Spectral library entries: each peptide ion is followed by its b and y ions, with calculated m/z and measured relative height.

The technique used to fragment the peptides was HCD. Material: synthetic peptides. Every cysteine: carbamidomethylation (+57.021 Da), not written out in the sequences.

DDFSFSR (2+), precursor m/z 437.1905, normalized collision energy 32
758.347=30 (y6)
643.320=589 (y5)
496.251=999 (y4)
409.219=410 (y3)
378.130=20 (b3)
262.151=140 (y2)
231.061=230 (b2)
175.119=150 (y1)

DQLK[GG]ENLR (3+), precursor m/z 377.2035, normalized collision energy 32
773.426=170 (y5)
531.289=999 (y4)
443.759=50 (y6 2+)
402.246=490 (y3)
387.217=50 (y5 2+)
357.177=60 (b3)
288.203=350 (y2)
244.093=519 (b2)
175.119=440 (y1)

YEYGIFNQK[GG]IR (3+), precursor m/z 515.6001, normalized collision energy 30
1089.616=120 (y8)
1032.595=60 (y7)
919.511=799 (y6)
772.442=919 (y5)
691.365=80 (y10 2+)
658.399=699 (y4)
626.844=350 (y9 2+)
626.282=210 (b5)
545.312=160 (y8 2+)
530.341=879 (y3)
516.801=140 (y7 2+)
513.198=260 (b4)
460.259=330 (y6 2+)
456.177=60 (b3)
386.725=90 (y5 2+)
329.703=50 (y4 2+)
293.113=999 (b2)
288.203=869 (y2)
175.119=490 (y1)

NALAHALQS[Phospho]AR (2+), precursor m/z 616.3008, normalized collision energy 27
933.430=460 (y8)
862.393=599 (y7)
819.447=180 (b8)
725.334=509 (y6)
691.389=200 (b7)
654.297=190 (y5)
578.305=509 (b6)
523.761=400 (y9 2+)
507.267=539 (b5)
467.219=210 (y8 2+)
431.700=320 (y7 2+)
413.154=140 (y3)
370.208=470 (b4)
299.171=999 (b3)
246.156=629 (y2)
186.087=589 (b2)
175.119=250 (y1)

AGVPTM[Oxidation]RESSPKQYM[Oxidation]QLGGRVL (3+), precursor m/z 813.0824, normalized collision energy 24
1105.556=999 (y19 2+)
703.385=999 (y12 2+)
693.346=999 (b13 2+)
501.314=999 (y5)

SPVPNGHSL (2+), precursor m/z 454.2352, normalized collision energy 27
723.378=150 (y7)
689.337=40 (b7)
624.310=999 (y6)
527.257=30 (y5)
413.214=30 (y4)
410.719=40 (y8 2+)
388.688=40 (b8 2+)
362.193=60 (y7 2+)
356.193=20 (y3)
345.172=10 (b7 2+)
312.659=100 (y6 2+)
284.160=260 (b3)
219.134=30 (y2)
185.092=270 (b2)
132.102=180 (y1)

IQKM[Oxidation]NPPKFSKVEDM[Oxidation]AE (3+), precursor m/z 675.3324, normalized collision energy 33
1393.667=129 (y12)
1296.614=129 (y11)
1071.466=193 (y9)
955.953=129 (y16 2+)
938.968=64 (b16 2+)
924.398=258 (y8)
891.924=741 (y15 2+)
829.932=97 (b14 2+)
772.419=193 (b13 2+)
728.376=64 (b6)
707.897=97 (b12 2+)
697.337=483 (y12 2+)
658.363=64 (b11 2+)
648.811=97 (y11 2+)
631.323=290 (b5)
481.160=129 (y4)
477.266=64 (b8 2+)
370.245=97 (b3)
366.133=290 (y3)
242.150=999 (b2)
219.098=419 (y2)
148.060=870 (y1)